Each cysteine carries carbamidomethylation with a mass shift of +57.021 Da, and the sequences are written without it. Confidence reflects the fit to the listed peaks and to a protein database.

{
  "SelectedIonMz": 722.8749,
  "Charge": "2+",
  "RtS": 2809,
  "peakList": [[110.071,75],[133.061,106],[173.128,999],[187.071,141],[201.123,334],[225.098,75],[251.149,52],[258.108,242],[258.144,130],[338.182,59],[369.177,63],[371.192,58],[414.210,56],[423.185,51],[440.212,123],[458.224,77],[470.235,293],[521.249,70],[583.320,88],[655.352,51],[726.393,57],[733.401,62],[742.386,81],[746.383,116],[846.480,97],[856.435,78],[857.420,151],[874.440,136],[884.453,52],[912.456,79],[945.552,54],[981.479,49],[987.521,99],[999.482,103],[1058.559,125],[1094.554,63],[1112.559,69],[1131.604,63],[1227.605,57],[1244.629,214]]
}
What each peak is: 133.061 -> y1 +N; 470.235 -> y4 +HSI; 583.320 -> y5 +L; 746.383 -> y6 +Y; 874.440 -> y7 +Q; 987.521 -> y8 +I; 1058.559 -> y9 +A; 1244.629 -> y11 +GE; 201.123 -> b2 +SI; 258.144 -> b3 +G; 458.224 -> b5 +EA; 856.435 -> y7-H2O; 857.420 -> y7-NH3; 1227.605 -> y11-NH3; 369.177 -> b4-H2O; 440.212 -> b5-H2O; 1094.554 -> b10-H2O; 173.128 -> a2; 187.071 -> internal GE; 225.098 -> internal HS; 251.149 -> internal LH; 258.108 -> internal GEA; 338.182 -> internal LHS; 371.192 -> internal IGEA; 414.210 -> internal YLH; 110.071 -> imm(H)
Proposed sequence: SIGEAIQYLHSIN
ID confidence: 0.99
Formula: C64H101N17O21 | Theoretical neutral mass: 1443.7358 Da | Precursor error: -0.4 ppm | Backbone bonds with an ion: 9 of 12 | Source protein: MAP kinase-activated protein kinase 2 (MAPKAPK2, P49137) | Residues: 169-181 | Organism: Homo sapiens | Measured neutral mass: 1443.735 Da | Order taken from the database: S1-I2, H10-I12

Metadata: The specimen is from Homo sapiens. The method of fragmentation was HCD.